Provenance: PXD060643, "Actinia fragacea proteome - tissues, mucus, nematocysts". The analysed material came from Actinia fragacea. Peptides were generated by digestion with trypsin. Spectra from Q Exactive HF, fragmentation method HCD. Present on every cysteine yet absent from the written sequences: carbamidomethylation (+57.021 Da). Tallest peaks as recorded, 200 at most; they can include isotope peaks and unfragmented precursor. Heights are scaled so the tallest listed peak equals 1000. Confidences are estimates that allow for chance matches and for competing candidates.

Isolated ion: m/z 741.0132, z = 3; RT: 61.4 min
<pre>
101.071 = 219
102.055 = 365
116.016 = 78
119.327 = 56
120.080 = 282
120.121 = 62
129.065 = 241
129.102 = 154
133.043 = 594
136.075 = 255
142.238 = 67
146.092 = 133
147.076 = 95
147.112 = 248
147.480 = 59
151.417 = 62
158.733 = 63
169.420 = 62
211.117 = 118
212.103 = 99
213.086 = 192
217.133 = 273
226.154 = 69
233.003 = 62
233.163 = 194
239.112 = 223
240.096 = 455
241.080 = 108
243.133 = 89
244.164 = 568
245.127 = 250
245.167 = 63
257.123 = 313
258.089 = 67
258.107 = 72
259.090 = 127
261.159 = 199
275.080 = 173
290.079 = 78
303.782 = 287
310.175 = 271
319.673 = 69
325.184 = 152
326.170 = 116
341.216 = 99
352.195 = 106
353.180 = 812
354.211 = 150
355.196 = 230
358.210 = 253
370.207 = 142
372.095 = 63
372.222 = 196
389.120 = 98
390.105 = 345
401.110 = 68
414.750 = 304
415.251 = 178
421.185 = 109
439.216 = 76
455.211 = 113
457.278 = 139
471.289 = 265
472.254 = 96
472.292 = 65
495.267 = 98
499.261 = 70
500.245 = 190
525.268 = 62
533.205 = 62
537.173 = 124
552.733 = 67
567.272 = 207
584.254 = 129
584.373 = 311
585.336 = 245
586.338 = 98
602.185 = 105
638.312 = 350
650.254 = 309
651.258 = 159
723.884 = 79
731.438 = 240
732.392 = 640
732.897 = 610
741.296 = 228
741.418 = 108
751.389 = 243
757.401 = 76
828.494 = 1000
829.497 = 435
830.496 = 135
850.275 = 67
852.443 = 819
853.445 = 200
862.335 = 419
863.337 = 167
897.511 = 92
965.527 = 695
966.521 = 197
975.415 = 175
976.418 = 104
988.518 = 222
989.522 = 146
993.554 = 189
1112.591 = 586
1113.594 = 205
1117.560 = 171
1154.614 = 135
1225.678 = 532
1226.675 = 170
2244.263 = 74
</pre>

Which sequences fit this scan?
1. IFCNDPDIEECPFIVQPK	0.99

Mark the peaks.
147.112 [y1], 244.164 [y2], 372.222 [y3], 471.289 [y4], 584.373 [y5], 731.438 [y6], 828.494 [y7], 414.750 [y7++], 988.518 [y8], 1117.560 [y9], 261.159 [b2], 421.185 [b3], 650.254 [b5], 862.335 [b7], 975.415 [b8], 129.102 [y1-H2O], 226.154 [y2-H2O], 354.211 [y3-H2O], 355.196 [y3-NH3], 233.163 [a2], 325.184 [int(VQP)], 326.170 [int(PDI)], 341.216 [int(IVQ)], 358.210 [int(PFI)], 390.105 [int(CND)], 455.211 [int(PDIE)], 457.278 [int(PFIV)], 537.173 [int(FCND)], 584.254 [int(PDIEE)], 585.336 [int(PFIVQ)], 101.071 [imm. Q], 102.055 [imm. E], 120.080 [imm. F], 133.043 [imm. C(cam)], 245.167 [y2 M+1], 415.251 [y7++ M+1], 472.292 [y4 M+1], 586.338 [int(PFIVQ) M+1], 651.258 [b5 M+1], 829.497 [y7 M+1], 830.496 [y7 M+2], 863.337 [b7 M+1], 976.418 [b8 M+1], 989.522 [y8 M+1]

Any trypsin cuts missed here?
None were missed.